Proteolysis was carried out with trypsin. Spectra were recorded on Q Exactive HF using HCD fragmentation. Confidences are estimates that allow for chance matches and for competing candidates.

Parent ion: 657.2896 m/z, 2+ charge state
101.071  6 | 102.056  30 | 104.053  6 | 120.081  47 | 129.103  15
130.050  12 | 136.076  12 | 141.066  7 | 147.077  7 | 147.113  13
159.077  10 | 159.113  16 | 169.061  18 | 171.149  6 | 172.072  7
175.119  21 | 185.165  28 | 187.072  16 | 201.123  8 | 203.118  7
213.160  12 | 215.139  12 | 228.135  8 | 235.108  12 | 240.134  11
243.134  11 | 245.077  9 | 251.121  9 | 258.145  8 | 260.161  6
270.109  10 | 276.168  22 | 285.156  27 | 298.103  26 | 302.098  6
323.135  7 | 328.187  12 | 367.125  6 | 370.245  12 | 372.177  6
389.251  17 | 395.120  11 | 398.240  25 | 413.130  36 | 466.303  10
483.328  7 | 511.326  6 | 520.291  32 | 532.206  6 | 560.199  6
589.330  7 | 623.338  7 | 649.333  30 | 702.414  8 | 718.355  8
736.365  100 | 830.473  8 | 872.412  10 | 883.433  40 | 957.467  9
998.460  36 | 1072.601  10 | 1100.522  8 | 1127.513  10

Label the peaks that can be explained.
736.365: y6 | 120.081: F immonium | 883.433: y7 | 998.460: y8 | 413.130: b4-H2O | 520.291: y4 | 649.333: y5 | 102.056: a1 | 298.103: b3-H2O | 276.168: y2 | 175.119: y1 | 169.061: b2-H2O | 389.251: y3 | 187.072: b2 | 215.139: LT internal | 235.108: FS internal | 159.077: a2 | 1127.513: y9 | 245.077: ED internal | 718.355: y6-H2O | 560.199: b5-H2O | 302.098: GED internal | 104.053: M immonium

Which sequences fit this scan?
EGEDFSEMLTR
Match confidence: confident, 99%